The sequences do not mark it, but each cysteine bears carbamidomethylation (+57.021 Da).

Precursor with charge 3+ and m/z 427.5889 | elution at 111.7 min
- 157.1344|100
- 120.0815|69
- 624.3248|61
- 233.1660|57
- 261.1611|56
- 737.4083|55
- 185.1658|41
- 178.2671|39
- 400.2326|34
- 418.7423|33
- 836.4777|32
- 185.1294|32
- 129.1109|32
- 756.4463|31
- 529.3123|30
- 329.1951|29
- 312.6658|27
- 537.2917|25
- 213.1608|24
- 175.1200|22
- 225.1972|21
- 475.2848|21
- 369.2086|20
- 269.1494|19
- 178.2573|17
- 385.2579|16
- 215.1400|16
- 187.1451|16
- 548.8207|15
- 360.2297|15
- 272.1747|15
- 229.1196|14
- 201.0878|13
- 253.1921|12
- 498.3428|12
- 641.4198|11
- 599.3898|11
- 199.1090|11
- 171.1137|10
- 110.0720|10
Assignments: 157.1344 a2, 120.0815 imm(F), 624.3248 y6, 233.1660 int(LF-CO), 261.1611 int(LF), 737.4083 y7, 185.1658 int(LV-CO), 400.2326 y4, 418.7423 y8++, 836.4777 y8, 185.1294 b2, 329.1951 y3, 312.6658 y6++, 537.2917 y5, 213.1608 int(LV), 175.1200 y1, 475.2848 y9++, 369.2086 y7++, 269.1494 y5++, 548.8207 y10++, 360.2297 int(FLV), 110.0720 imm(H)
Candidate sequences:
1. ALFLVLSHAPGR, 0.99
Mods: none; Chemical formula: C60H97N17O14; Monoisotopic mass: 1279.7401 Da; Explained intensity: 71%; Bond coverage: 9 of 11; Neutral mass: 1279.745 Da

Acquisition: Sampled organism(s): Rhizobium etli CFN 42. The sample: strain: CFN42; material: bacteroids from root nodules; setting: symbiosis with Phaseolus vulgaris; time: 18 days post-inoculation. Proteins were digested with trypsin. The instrument was LTQ, and the fragmentation method was HCD.